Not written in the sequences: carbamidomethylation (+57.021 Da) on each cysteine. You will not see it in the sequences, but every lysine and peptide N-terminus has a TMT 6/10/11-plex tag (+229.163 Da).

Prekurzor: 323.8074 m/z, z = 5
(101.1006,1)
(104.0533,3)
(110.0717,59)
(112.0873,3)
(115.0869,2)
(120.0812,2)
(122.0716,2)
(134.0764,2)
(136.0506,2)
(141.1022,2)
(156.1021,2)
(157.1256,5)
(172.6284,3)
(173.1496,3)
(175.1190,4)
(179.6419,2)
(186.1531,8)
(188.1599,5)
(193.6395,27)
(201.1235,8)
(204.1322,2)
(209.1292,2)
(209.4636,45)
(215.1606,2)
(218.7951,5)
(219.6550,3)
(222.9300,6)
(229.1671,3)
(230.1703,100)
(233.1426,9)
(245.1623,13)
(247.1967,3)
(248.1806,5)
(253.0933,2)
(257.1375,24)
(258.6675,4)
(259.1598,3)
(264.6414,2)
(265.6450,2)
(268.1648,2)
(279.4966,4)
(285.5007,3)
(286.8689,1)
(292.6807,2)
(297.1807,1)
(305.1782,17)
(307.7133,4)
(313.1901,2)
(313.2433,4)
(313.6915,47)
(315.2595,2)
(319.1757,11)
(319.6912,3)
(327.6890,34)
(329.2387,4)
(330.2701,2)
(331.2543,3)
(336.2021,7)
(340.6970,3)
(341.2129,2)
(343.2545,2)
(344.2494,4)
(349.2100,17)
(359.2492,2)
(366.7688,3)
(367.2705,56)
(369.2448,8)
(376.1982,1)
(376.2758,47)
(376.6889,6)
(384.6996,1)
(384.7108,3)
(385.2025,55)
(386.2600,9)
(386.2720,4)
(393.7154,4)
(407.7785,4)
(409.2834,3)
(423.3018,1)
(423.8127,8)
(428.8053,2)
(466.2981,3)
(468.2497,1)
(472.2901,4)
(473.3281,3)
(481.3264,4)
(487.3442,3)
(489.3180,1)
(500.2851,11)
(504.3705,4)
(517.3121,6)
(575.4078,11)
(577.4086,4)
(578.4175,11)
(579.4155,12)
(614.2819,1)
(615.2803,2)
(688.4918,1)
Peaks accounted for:
- y1, 376.2758
- y2^2+, 367.2705
- y3^2+, 423.8127
- y4^2+, 481.3264
- b1, 386.2720
- b1^2+, 193.6395
- b2, 517.3121
- b2^2+, 259.1598
- b3^2+, 327.6890
- b3^3+, 218.7951
- b4^2+, 385.2025
- b4^3+, 257.1375
- y1-NH3, 359.2492
- b2-NH3, 500.2851
- b3-NH3^2+, 319.1757
- b4-H2O^2+, 376.1982
- b4-NH3^2+, 376.6889
- a2, 489.3180
- internal HD, 253.0933
- imm(M), 104.0533
- imm(H), 110.0717
- imm(R-NH3), 112.0873
- intact tag, 230.1703
Possible sequences:
1. RMHDIKK | 99%
Modifications: only the fixed ones | Monoisotopic mass: 1614.0008 Da | Cleavages seen: 6 of 6 | Protein match: NADH dehydrogenase [ubiquinone] iron-sulfur protein 5 (Ndufs5, Q99LY9) | Position in protein: 75-81 | Species: Mus musculus

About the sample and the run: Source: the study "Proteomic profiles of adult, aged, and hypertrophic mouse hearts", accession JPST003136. The sample material stems from Mus musculus. The sample: strain: C57BL/6J; material: heart left ventricle. Digestion of the proteins employed trypsin. Fragmentation was carried out by HCD, with Q Exactive as the instrument.